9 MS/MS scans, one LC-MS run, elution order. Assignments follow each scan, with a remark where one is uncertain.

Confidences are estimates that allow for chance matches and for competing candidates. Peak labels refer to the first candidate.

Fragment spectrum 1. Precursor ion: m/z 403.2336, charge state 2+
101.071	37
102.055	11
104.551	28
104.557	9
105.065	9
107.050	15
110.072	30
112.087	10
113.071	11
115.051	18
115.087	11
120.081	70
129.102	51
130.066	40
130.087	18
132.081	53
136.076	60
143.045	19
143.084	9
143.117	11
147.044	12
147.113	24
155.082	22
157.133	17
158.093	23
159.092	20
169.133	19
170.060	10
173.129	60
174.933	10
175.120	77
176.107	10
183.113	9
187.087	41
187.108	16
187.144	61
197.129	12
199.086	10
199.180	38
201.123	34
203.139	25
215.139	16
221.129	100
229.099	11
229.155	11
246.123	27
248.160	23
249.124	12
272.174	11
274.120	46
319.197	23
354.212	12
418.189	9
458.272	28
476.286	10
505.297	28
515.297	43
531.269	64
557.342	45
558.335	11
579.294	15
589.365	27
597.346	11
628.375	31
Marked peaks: 175.120 y1, 458.272 y4, 557.342 y5, 249.124 b2, 158.093 y1-NH3, 354.212 y3-NH3, 221.129 a2, 112.087 imm R-NH3, 120.081 imm F
Sequence: TFVSPVR
ID confidence: 55%

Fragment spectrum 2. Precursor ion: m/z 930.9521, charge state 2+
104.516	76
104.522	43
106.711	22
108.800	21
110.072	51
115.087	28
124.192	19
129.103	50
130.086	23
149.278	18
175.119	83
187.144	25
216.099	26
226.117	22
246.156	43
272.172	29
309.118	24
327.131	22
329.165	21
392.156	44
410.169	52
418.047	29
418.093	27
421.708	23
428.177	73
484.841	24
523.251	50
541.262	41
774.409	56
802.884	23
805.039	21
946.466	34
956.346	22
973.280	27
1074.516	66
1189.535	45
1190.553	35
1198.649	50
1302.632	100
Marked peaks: no ion series assigned
Sequence: unassigned

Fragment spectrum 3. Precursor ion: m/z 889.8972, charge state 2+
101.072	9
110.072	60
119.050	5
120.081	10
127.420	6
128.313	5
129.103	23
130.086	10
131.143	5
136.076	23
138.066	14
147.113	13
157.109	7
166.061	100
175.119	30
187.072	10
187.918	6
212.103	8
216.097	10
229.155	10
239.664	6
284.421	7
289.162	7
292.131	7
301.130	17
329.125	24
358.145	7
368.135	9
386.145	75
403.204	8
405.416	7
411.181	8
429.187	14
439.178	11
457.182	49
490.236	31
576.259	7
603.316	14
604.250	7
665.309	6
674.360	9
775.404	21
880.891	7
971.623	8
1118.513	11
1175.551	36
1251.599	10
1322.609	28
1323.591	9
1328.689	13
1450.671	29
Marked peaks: no ion series assigned
Sequence: unassigned

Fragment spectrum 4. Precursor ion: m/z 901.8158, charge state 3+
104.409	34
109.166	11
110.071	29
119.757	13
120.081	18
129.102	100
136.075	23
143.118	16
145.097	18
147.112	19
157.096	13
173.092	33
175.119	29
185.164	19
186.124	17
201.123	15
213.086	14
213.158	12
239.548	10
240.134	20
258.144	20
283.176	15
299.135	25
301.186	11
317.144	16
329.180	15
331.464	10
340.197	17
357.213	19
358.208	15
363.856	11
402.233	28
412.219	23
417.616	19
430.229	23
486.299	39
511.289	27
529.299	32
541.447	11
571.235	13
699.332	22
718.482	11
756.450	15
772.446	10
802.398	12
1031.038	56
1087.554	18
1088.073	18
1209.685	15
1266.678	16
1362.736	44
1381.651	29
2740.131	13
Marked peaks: no ion series assigned
Sequence: unassigned

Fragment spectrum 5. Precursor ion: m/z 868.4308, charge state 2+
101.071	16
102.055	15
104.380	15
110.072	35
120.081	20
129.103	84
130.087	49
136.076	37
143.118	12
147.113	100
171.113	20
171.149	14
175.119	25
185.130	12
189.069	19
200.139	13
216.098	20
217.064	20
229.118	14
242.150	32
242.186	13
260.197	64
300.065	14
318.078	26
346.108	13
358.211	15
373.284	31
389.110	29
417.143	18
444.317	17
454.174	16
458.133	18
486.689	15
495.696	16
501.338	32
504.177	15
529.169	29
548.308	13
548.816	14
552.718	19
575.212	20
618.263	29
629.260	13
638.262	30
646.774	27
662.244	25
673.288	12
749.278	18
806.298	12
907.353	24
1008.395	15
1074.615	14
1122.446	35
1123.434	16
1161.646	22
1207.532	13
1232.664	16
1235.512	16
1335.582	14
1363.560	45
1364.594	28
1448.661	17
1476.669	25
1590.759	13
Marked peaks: no ion series assigned
Sequence: none found

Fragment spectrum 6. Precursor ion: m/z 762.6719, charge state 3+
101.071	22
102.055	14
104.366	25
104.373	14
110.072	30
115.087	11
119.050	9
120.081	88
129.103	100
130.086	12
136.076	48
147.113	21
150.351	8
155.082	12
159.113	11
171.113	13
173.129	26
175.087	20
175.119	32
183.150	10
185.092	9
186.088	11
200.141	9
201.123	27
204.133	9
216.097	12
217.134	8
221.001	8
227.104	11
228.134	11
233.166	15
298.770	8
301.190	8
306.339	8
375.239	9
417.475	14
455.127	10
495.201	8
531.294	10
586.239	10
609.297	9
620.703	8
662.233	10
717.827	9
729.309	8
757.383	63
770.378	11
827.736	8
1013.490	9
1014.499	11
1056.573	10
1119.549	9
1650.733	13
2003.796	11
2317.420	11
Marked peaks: no ion series assigned
Sequence: none found

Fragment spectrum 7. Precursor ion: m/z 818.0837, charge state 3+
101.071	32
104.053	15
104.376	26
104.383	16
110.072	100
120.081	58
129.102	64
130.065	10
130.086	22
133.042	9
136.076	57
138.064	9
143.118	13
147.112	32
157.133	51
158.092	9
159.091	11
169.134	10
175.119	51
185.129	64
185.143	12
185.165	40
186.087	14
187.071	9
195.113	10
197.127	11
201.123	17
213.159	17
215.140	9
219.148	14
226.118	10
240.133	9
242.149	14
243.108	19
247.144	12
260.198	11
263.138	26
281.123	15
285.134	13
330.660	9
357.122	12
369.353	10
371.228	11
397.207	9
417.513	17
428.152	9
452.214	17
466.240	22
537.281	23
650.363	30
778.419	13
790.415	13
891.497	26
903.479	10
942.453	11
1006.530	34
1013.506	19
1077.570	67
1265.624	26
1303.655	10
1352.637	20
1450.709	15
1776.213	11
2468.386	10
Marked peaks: 147.112 y1, 260.198 y2, 790.415 y6, 903.479 y7, 1013.506 b9, 1450.709 b13, 129.102 y1-H2O, 130.086 y1-NH3, 371.228 y3-H2O, 101.071 imm Q, 104.053 imm M, 110.072 imm H, 133.042 imm C(cam), 159.091 imm W
Sequence: KGLQPWMTAHNADVLC[Carbamidomethyl]LQEIK
ID confidence: 65%
Likely co-fragmented peptide: ALANGMADLQLAQYR/2 at m/z 817.92, with 175.119 y1, 185.129 b2, 466.240 y3, 537.281 y4, 650.363 y5, 778.419 y6, 1006.530 y8, 1077.570 y9, 1265.624 y11

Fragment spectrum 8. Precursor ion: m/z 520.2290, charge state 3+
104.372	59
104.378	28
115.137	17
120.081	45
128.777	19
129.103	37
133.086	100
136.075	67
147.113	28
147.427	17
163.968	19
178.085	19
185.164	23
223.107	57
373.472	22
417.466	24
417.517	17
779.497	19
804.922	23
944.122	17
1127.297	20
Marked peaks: no ion series assigned
Sequence: none found

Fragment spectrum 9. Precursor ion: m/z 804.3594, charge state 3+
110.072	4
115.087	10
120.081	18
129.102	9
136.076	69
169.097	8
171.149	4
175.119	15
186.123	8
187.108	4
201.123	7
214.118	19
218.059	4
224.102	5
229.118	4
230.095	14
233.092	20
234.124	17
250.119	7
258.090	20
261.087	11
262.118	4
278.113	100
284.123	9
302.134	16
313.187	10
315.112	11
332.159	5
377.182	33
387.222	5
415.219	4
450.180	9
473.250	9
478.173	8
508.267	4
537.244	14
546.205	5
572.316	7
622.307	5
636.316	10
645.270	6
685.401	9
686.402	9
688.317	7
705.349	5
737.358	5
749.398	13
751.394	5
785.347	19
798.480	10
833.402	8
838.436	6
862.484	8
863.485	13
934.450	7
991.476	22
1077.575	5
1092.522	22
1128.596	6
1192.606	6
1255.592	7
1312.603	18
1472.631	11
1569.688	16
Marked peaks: no ion series assigned
Sequence: no confident match
A peptide near this m/z would explain some peaks: VSDIDDVILVGGM[Oxidation]TR/2 at m/z 803.41, with 175.119 y1, 187.108 b2, 302.134 b3, 415.219 b4, 537.244 y5, 636.316 y6, 645.270 b6, 749.398 y7, 862.484 y8

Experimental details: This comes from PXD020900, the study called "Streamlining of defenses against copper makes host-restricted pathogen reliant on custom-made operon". Sample species: Bordetella bronchiseptica. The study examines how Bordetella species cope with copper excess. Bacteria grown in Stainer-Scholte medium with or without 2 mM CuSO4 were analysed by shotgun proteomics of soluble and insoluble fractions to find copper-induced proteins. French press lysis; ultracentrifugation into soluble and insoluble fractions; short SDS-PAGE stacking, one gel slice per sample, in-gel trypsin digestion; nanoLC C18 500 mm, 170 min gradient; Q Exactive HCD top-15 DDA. Sample conditions: material: cells; medium: Stainer-Scholte medium. Digestion protease: trypsin. The measurements were made on Q Exactive.